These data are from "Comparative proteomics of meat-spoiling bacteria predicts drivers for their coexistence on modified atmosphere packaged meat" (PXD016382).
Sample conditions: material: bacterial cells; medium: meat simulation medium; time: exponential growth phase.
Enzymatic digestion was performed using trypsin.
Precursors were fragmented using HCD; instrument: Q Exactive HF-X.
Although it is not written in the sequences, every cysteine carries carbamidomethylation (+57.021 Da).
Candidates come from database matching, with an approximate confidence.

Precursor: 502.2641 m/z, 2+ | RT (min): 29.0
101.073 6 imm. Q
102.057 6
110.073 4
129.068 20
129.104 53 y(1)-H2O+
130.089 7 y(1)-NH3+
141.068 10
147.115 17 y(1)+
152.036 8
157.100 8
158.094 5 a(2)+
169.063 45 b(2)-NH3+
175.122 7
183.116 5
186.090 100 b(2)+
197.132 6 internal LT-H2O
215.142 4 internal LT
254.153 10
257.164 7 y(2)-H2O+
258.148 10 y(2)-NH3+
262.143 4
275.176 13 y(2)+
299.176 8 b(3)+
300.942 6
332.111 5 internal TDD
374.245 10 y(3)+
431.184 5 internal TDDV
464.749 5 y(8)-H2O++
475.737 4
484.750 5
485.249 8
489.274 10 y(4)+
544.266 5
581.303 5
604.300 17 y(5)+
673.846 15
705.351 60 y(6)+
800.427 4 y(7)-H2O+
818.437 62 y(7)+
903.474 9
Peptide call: GQLTDDVQK
Confidence: 0.99
Chemical formula: C41H70N12O17
Monoisotopic mass: 1002.4982 Da
Matched intensity: 77%
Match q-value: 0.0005